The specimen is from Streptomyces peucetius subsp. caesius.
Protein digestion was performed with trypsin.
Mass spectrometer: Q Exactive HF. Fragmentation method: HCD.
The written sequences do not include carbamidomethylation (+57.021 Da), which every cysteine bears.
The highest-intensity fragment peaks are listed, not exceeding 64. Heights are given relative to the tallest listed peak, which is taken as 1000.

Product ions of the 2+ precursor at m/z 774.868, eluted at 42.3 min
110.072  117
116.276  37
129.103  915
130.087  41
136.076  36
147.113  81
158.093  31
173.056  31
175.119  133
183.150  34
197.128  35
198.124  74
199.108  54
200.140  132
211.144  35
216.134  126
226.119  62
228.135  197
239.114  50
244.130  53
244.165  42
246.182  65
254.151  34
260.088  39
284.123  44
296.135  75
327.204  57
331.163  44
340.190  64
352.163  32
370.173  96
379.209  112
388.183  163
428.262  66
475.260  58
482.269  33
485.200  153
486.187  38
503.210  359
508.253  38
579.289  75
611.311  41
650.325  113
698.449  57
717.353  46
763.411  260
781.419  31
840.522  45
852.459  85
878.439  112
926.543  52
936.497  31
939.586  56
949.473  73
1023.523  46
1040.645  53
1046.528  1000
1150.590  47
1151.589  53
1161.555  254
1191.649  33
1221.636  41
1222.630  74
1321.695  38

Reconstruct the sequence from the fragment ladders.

With a charge of 2+, the precursor at m/z 774.868 amounts to 1547.721 Da as a neutral molecule.

y series, C-terminal residue first, counted from water plus a proton (19.018):
y1 175.119: +156.101 = R
y3 379.209: +204.090 = a gap that fits F + G (order open)
y4 508.253: +129.044 = E
y5 579.289: +71.036 = A
y6 650.325: +71.036 = A
y7 763.411: +113.086 = L/I
y8 878.439: +115.028 = D
y9 949.473: +71.034 = A
y10 1046.528: +97.055 = P
y11 1161.555: +115.027 = D
Taking the last y ion from MH+ leaves 387.17 = a gap, left open

b series, read from the N-terminus, starting from a proton (1.007):
b2 173.056: +172.049 = a gap that fits D + G (order open)
b3 260.088: +87.032 = S
b4 388.183: +128.095 = K
b5 503.210: +115.027 = D

So far the sequence reads [172.049 Da]SKDPADLAAE[204.090 Da]R, with masses in place of the unread parts. L = Leu or Ile.

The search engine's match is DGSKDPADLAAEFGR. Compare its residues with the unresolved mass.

The gap of 172.049 is DG, calculated 172.048.
The gap of 204.090 is FG, calculated 204.090.
Its calculated mass is 1547.722 Da, and the precursor gives 1547.721.

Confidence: firm
Peak annotations: y1-NH3+ 158.093 | b2+ 173.056 | y1+ 175.119 | int. SK-H2O 198.124 | int. SK 216.134 | int. KD 244.130 | b3+ 260.088 | int. DPA 284.123 | int. SKD 331.163 | b4-H2O+ 370.173 | y3+ 379.209 | b4+ 388.183 | b5-H2O+ 485.200 | b5-NH3+ 486.187 | b5+ 503.210 | y4+ 508.253 | y5+ 579.289 | y6+ 650.325 | y14++ 717.353 | y7+ 763.411 | y8+ 878.439 | y9+ 949.473 | y10+ 1046.528 | y11+ 1161.555